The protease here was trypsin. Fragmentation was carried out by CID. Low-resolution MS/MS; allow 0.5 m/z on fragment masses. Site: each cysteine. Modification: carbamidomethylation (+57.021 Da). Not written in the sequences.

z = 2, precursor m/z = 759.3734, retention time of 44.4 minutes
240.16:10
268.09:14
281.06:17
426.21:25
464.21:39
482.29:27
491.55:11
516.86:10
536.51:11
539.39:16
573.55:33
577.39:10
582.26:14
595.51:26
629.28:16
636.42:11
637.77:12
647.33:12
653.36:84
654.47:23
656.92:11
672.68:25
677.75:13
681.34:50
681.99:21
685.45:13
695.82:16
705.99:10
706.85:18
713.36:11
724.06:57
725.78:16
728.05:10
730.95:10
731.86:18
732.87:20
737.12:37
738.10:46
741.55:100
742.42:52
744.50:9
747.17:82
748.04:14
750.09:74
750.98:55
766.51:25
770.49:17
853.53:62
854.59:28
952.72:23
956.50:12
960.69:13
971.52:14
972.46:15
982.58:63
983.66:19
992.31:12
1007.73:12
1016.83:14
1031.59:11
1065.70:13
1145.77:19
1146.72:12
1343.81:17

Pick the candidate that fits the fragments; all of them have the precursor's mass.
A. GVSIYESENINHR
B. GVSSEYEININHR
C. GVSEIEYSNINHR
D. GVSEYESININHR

Answer: D

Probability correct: 0.99
Labelled peaks: 426.21 is y3, 539.39 is y4, 573.55 is y9^2, 636.42 is y5-17, 637.77 is y10^2, 647.33 is b6-18, 653.36 is y5, 654.47 is y5 isotope, 681.34 is y11^2, 730.95 is y12^2, 750.09 is p-18^2, 766.51 is y6, 853.53 is y7, 854.59 is y7 isotope, 982.58 is y8, 983.66 is y8 isotope, 1145.77 is y9, 1146.72 is y9 isotope